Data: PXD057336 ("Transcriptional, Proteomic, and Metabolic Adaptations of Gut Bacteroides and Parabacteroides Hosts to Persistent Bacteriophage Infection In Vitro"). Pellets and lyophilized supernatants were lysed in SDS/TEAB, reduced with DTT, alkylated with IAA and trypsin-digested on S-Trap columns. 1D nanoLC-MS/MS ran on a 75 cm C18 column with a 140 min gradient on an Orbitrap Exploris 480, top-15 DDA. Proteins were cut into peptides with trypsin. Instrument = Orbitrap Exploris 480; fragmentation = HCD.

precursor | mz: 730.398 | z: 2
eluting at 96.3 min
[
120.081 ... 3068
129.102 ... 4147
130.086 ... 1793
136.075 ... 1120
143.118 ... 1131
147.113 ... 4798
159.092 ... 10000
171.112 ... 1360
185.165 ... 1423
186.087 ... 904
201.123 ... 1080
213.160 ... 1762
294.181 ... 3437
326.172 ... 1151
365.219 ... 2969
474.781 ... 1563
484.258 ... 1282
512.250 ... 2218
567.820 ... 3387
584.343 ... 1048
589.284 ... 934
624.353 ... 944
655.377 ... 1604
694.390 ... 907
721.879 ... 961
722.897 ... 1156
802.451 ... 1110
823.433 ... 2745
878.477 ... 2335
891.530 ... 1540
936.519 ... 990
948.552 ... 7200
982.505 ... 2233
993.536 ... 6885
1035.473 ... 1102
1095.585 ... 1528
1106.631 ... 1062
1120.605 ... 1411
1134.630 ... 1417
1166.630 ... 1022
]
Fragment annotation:
- y1+, 147.113
- y2+, 294.181
- y3+, 365.219
- y8+, 891.530
- y9+, 948.552
- y9++, 474.781
- y10+, 1134.630
- y10++, 567.820
- b3+, 326.172
- b4+, 512.250
- b9+, 982.505
- b10+, 1095.585
- b11+, 1166.630
- y1-H2O+, 129.102
- y1-NH3+, 130.086
- a4+, 484.258
- Imm-F, 120.081
- Imm-W, 159.092
Proposed peptides:
#1 [-17.0265]-QTLWGGDKIIAFK - almost certain, 99%
Chemical formula: C70H106N16O18
Theoretical neutral mass: 1458.7871 Da
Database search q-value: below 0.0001